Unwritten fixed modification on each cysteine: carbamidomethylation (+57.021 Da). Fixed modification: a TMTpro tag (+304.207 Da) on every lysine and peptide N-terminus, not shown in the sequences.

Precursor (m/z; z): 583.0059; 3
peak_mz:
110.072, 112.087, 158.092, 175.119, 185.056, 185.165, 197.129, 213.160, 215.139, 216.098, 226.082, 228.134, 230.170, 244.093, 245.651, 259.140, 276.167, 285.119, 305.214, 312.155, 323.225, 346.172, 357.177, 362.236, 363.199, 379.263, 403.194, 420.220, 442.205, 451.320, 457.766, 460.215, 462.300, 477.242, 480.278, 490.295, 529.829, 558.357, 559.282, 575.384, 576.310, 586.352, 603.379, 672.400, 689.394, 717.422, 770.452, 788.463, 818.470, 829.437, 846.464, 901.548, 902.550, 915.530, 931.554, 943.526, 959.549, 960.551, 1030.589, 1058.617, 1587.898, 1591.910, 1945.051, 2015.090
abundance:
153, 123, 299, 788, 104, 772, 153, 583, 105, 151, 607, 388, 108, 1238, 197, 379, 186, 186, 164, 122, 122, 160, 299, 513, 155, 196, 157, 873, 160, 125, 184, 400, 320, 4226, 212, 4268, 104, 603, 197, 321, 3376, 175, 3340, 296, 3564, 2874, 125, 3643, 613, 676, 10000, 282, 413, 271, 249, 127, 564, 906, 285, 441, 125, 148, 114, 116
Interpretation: GQINEIVLVGGSTR - near certain
Modified residues: only the fixed ones
Mass error: -0.1 ppm
Bonds covered: 13 of 13
Protein: Heat shock-related 70 kDa protein 2 (HSPA2, A0A9F2WGJ4)
Position in protein: 332-345
Taxon: Python bivittatus
Precursor neutral mass: 1745.996 Da
Stretches of unproven order: none
Peak annotations:
175.12 → y1
276.17 → y2
363.20 → y3
420.22 → y4
477.24 → y5
576.31 → y6
689.39 → y7
788.46 → y8
901.55 → y9
1030.59 → y10
362.24 → b1
490.30 → b2
603.38 → b3
717.42 → b4
846.46 → b5
959.55 → b6
1058.62 → b7
158.09 → y1-NH3
259.14 → y2-NH3
346.17 → y3-NH3
403.19 → y4-NH3
460.22 → y5-NH3
559.28 → y6-NH3
770.45 → y8-H2O
586.35 → b3-NH3
829.44 → b5-NH3
462.30 → a2
575.38 → a3
818.47 → a5
931.55 → a6
185.17 → internal IV-CO
213.16 → internal IV
216.10 → internal NE-CO
226.08 → internal NE-H2O
228.13 → internal IN
244.09 → internal NE
357.18 → internal INE
112.09 → imm(R-NH3)
305.21 → tag ion

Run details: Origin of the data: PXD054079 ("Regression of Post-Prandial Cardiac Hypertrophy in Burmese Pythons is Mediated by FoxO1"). Organism of origin: Python bivittatus. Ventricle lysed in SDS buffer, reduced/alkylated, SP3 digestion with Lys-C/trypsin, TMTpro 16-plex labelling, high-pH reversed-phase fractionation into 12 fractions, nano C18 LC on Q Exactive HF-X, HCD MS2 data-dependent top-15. Conditions of this sample: material: heart ventricle tissue; mixed: pooled feeding timepoints (TMT multiplex). Protein digestion was performed with trypsin. Instrument = Q Exactive HF-X. Multiply charged fragments may be listed at their singly charged m/z, since the data were charge-deconvoluted.